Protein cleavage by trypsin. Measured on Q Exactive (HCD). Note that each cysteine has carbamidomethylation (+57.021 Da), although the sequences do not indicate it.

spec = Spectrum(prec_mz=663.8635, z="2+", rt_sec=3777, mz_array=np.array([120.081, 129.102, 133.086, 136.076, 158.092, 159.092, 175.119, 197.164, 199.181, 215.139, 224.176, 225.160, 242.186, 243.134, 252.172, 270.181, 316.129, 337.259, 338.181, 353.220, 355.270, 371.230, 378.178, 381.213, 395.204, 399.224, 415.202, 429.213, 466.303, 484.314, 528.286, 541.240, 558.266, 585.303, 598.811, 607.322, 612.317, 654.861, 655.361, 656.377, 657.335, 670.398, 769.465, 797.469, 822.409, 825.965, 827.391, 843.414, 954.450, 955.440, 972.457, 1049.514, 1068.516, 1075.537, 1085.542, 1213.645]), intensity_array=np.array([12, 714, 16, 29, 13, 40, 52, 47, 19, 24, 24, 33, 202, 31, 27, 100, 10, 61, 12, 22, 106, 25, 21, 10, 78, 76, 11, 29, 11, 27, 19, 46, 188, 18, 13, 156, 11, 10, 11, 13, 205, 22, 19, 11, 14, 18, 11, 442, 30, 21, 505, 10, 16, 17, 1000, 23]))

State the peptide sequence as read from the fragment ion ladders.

Neutral mass 1325.712 Da (precursor m/z 663.8635, 2+).

We read the y series from the C-terminus, starting from water plus a proton (19.018):
y1 175.119: +156.101 = R
y2 338.181: +163.062 = Y
y3 395.204: +57.023 = G
y4 558.266: +163.062 = Y
y5 657.335: +99.069 = V
y6 843.414: +186.079 = W
y7 972.457: +129.043 = E
y8 1085.542: +113.085 = L/I
y9 1213.645: +128.103 = K
Gap from the last y ion to MH+: 113.07 = L/I

b series, N-terminal end first, starting from the mass of a proton (1.007):
b2 242.186: +241.179 = a gap that fits K + L/I (order open)
b3 355.270: +113.084 = L/I
b4 484.314: +129.044 = E
b5 670.398: +186.084 = W
b6 769.465: +99.067 = V

LKLEWVYGYR is the matched peptide, and its calculated mass is 1325.713 Da. The steps do not tell L from I, so the letters chosen there are not shown by the ladders.

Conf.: 99%
Ions assigned: 136.076 Imm-Y, 158.092 y1-17, 159.092 Imm-W, 175.119 y1, 215.139 int LE-28, 224.176 b2-18, 225.160 b2-17, 242.186 b2, 243.134 int LE, 316.129 int EW, 337.259 b3-18, 338.181 y2, 353.220 int KLE-18, 355.270 b3, 371.230 int KLE, 378.178 y3-17, 395.204 y3, 429.213 int LEW, 466.303 b4-18, 484.314 b4, 541.240 y4-17, 558.266 y4, 598.811 y9-17^2, 607.322 y9^2, 654.861 precursor-18^2, 655.361 precursor-18^2 13C, 657.335 y5, 670.398 b5, 769.465 b6, 843.414 y6, 954.450 y7-18, 972.457 y7, 1068.516 y8-17, 1085.542 y8, 1213.645 y9